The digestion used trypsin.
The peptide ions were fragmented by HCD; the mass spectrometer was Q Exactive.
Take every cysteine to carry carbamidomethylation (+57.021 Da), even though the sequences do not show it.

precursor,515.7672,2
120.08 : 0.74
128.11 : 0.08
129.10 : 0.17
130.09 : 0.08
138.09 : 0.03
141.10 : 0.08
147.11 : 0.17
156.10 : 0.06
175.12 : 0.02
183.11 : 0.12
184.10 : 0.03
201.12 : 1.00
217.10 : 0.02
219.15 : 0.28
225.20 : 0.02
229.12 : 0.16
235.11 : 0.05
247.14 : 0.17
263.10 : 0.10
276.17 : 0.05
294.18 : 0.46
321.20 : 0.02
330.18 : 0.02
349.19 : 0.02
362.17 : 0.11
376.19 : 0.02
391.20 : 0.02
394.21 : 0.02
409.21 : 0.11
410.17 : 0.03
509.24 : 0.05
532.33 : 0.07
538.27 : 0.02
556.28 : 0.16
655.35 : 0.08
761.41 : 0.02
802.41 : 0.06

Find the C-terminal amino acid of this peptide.
Lysine, written K.

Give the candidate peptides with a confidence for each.
DLFVFDFK
Probability correct: 0.99

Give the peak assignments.
y1 147.11
y2 294.18
y3 409.21
y4 556.28
y5 655.35
y6 802.41
b2 229.12
b3 376.19
y1-H2O 129.10
y1-NH3 130.09
y2-H2O 276.17
y3-H2O 391.20
y4-H2O 538.27
a2 201.12
internal-FV-CO 219.15
internal-FD-CO 235.11
internal-FV 247.14
internal-FD 263.10
internal-VFD 362.17
internal-FVF 394.21
internal-FVFD 509.24
imm. F 120.08

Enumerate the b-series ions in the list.
b2 and b3.

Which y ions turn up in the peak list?
y1, y2, y3, y4, y5 and y6.